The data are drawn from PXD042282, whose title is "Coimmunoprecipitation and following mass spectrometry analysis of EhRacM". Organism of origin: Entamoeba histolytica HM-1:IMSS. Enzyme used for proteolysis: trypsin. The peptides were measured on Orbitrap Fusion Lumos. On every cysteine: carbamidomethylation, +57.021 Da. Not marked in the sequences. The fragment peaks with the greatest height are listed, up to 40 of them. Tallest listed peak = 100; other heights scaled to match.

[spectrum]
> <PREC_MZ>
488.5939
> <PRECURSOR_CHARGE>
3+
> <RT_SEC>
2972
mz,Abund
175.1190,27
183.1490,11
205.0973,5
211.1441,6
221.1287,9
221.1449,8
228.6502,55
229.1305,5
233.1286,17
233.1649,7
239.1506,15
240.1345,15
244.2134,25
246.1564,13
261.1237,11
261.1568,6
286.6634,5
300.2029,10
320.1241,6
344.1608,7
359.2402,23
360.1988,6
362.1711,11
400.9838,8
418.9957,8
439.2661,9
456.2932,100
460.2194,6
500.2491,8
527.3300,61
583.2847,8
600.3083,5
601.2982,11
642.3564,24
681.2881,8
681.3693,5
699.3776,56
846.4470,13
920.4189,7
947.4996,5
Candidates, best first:
- QKPYTFGDAPLAR (0.99)
Mods: none
Calculated mass: 1462.7569 Da
Precursor error: +2.1 ppm
Explained intensity: 84%
Source protein: dihydropyrimidine dehydrogenase (NADP(+)) (EHI_012980, C4LX69)
Observed mass: 1462.760 Da
Ion assignments: y1 (175.12), y2 (246.16), y3 (359.24), y4 (456.29), y4^2 (228.65), y5 (527.33), y6 (642.36), y7 (699.38), y8 (846.45), y9 (947.50), y2-NH3 (229.13), y4-NH3 (439.27), y7-H2O (681.37), b2-H2O (239.15), b2-NH3 (240.13), b4-NH3 (500.25), b5-H2O (600.31), b5-NH3 (601.30), b8-NH3 (920.42), b8-H2O^2 (460.22), int(PL-CO) (183.15), int(FG) (205.10), int(PL) (211.14), int(PY-CO) (233.13), int(PY) (261.12), int(FGD) (320.12), int(PYT-H2O) (344.16), int(PYT) (362.17), int(PYTFGD) (681.29)